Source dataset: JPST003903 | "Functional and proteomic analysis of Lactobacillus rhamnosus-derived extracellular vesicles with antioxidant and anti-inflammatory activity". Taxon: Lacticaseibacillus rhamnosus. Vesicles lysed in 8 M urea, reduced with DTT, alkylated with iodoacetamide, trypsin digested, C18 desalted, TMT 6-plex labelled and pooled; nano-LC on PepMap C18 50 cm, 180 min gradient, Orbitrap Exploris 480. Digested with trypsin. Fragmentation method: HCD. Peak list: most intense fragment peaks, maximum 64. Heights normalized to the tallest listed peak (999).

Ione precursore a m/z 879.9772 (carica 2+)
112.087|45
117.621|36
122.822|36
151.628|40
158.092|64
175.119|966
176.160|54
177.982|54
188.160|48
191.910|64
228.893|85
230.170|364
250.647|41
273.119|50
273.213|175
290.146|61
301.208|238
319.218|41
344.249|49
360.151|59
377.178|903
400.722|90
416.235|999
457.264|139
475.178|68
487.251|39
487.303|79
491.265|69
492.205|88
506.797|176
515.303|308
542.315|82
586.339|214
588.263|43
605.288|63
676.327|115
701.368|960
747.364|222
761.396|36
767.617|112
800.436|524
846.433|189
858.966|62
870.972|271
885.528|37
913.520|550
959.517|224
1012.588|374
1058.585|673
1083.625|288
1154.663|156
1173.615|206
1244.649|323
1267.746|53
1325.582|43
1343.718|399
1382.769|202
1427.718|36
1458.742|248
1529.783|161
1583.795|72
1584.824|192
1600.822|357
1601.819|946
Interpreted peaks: 175.119 (y1 +R), 290.146 (y2 +D), 377.178 (y3 +S), 492.205 (y4 +D), 605.288 (y5 +L), 676.327 (y6 +A), 747.364 (y7 +A), 846.433 (y8 +V), 959.517 (y9 +L), 1058.585 (y10 +V), 1173.615 (y11 +D), 1244.649 (y12 +A), 1343.718 (y13 +V), 1458.742 (y14 +D), 301.208 (b1 +[TMT6plex]-A), 416.235 (b2 +D), 515.303 (b3 +V), 586.339 (b4 +A), 701.368 (b5 +D), 800.436 (b6 +V), 913.520 (b7 +L), 1012.588 (b8 +V), 1083.625 (b9 +A), 1154.663 (b10 +A), 1267.746 (b11 +L), 1382.769 (b12 +D), 1584.824 (b14 +SD), 158.092 (y1-NH3), 273.119 (y2-NH3), 360.151 (y3-NH3), 475.178 (y4-NH3), 588.263 (y5-NH3), 273.213 (a1), 885.528 (a7), 870.972 (precursor-H2O 2+), 112.087 (R-NH3 immonium), 230.170 (intact tag)
Sequence: [TMT6plex]-ADVADVLVAALDSDR
How sure: 99%
Runners-up: none close
Chemical formula: C72[13C]4H128N19[15N]O27
Mass error: +2.1 ppm
Explained intensity: 78%
Bond coverage: 14 of 14
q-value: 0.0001
Neutral mass: 1757.940 Da
Order taken from the database: none